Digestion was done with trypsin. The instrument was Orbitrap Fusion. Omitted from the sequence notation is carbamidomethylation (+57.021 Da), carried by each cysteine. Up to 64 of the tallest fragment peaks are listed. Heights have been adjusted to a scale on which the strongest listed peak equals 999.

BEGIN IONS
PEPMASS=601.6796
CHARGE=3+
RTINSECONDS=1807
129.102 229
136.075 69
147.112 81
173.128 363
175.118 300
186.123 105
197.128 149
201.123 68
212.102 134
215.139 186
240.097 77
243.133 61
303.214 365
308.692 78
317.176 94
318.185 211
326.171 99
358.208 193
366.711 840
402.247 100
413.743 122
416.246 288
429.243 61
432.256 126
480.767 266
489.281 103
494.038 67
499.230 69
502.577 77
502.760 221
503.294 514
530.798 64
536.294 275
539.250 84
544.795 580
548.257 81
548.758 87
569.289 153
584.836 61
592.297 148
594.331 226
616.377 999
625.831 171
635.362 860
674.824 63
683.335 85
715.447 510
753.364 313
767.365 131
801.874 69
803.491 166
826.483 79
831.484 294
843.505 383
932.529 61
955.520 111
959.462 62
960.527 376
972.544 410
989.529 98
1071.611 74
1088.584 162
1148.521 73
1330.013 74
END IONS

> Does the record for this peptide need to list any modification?
No, none to report.

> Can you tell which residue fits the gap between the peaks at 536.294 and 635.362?
Between the peaks lies a gap of 99.068, matching valine (V), for which the residue mass is 99.068.

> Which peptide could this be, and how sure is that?
HRIEVPVEQVLAEKR
Estimated probability: 99%

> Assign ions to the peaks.
m/z 175.12: y1
m/z 197.13: internal-VP
m/z 215.14: internal-IE-CO
m/z 243.13: internal-IE
m/z 303.21: y2
m/z 308.69: y5 2+
m/z 318.19: b5 2+
m/z 326.17: internal-EVP
m/z 366.71: b6 2+
m/z 413.74: y7-NH3 2+
m/z 416.25: b7 2+
m/z 432.26: y3
m/z 480.77: b8 2+
m/z 503.29: y4
m/z 536.29: b4
m/z 544.80: b9 2+
m/z 584.84: y10 2+
m/z 594.33: b10 2+
m/z 616.38: y5
m/z 635.36: b5
m/z 715.45: y6
m/z 803.49: a7
m/z 826.48: y7-NH3
m/z 831.48: b7
m/z 843.51: y7
m/z 932.53: a8
m/z 955.52: y8-NH3
m/z 960.53: b8
m/z 972.54: y8
m/z 1071.61: y9
m/z 1088.58: b9